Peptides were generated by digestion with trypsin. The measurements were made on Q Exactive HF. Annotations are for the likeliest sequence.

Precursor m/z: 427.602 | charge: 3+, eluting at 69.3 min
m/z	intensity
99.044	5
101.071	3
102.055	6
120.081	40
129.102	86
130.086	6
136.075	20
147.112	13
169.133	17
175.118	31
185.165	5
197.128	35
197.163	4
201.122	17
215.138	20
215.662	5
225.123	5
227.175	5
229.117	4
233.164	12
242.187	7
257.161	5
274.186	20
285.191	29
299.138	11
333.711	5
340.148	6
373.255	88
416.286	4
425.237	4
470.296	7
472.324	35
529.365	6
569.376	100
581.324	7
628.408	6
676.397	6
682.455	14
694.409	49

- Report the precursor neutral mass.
  1279.784 Da [(m/z − 1.00728) × 3].

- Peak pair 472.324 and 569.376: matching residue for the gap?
  The step is 97.052; proline (P) has residue mass 97.053 and matches it.

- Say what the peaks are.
  175.118 → y1
274.186 → y2
373.255 → y3
472.324 → y4
569.376 → y5
285.191 → y5(2+)
682.455 → y6
257.161 → y2-17
225.123 → b2-18
340.148 → b3-18
581.324 → b5-18
694.409 → b6-18
102.055 → a1
215.138 → a2
169.133 → internal PV-28
197.128 → internal PV
201.122 → internal LD-28
229.117 → internal LD
242.187 → internal LK
470.296 → internal LDLK

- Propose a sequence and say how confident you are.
  ELDLKIPVVVR
Conf.: 99%